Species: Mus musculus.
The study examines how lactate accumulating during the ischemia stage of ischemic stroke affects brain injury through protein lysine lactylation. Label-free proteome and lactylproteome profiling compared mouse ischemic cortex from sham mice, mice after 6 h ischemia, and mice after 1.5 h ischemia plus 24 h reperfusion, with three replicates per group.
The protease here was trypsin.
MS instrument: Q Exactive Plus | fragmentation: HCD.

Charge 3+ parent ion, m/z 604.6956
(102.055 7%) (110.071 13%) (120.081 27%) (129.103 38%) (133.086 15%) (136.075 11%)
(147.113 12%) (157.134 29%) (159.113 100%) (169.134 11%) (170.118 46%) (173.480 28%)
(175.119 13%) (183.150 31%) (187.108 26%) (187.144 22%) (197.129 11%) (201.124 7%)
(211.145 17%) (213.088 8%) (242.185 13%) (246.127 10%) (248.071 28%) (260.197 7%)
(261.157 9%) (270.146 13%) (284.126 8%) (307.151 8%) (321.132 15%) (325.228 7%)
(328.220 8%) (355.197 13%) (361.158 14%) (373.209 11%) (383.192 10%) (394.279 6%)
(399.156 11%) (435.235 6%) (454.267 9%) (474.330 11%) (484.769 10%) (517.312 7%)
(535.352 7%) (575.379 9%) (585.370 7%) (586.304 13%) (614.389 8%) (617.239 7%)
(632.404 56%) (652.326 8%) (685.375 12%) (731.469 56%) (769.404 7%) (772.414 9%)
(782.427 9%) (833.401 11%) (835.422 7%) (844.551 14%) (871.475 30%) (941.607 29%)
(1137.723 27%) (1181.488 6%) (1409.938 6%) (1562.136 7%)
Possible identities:
1. SVSC[Carbamidomethyl]LKPVPIVGTK[hydroxyisobutyryl]LK - 90%
Modifications: carbamidomethylation on C4 and hydroxyisobutyrylation on K14
Calculated mass: 1811.0590 Da
Precursor mass error: +3.3 ppm
Matched intensity: 47%
Bonds covered: 11 of 15
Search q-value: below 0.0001
Observed mass: 1811.065 Da
Residues the ladder does not order: S1-V2, S3-K6
Matched peaks: y(1) (147.113), y(2) (260.197), y(3) (474.330), y(4) (575.379), y(5) (632.404), y(6) (731.469), y(7) (844.551), y(8) (941.607), y(10) (1137.723), b(2) (187.108), b(7) (772.414), b(8) (871.475), b(9)^2 (484.769), y(1)-H2O (129.103), y(2)-H2O (242.185), y(5)-H2O (614.389), a(2) (159.113), int(GTK[hydroxyisobutyryl]-H2O) (355.197), int(SC[Carbamidomethyl]L) (361.158), int(GTK[hydroxyisobutyryl]) (373.209)